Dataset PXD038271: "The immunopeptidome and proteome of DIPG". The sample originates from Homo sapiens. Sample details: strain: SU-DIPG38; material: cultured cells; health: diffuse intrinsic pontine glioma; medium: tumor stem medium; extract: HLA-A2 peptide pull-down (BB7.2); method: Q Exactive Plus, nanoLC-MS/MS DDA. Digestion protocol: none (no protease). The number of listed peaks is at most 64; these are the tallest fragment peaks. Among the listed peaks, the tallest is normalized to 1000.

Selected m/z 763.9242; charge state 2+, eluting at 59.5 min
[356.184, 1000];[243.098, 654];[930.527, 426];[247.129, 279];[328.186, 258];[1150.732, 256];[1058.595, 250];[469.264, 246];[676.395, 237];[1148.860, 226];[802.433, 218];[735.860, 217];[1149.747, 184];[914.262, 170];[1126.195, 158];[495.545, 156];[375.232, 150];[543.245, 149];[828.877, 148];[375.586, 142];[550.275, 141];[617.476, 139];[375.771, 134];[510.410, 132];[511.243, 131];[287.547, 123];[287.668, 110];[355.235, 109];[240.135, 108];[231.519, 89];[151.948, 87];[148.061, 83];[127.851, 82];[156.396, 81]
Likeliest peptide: (+42.01)-AELIQKKLQGEVE
Probability: 99%
Not ruled out: -
Modified residues: acetylation on the N-terminus
Error: -0.9 ppm
Matched intensity: 52%
Bonds covered: 7 of 12
Source protein: Prefoldin subunit 6 (PFDN6, O15212)
Location: 2-14
Order taken from the database: A1-E2, K7-E11
Peak annotations: 148.061 -> y1+; 247.129 -> y2+; 802.433 -> y7+; 930.527 -> y8+; 1058.595 -> y9+; 243.098 -> b2+; 356.184 -> b3+; 469.264 -> b4+; 543.245 -> y5-H2O+; 328.186 -> a3+; 355.235 -> int LIQ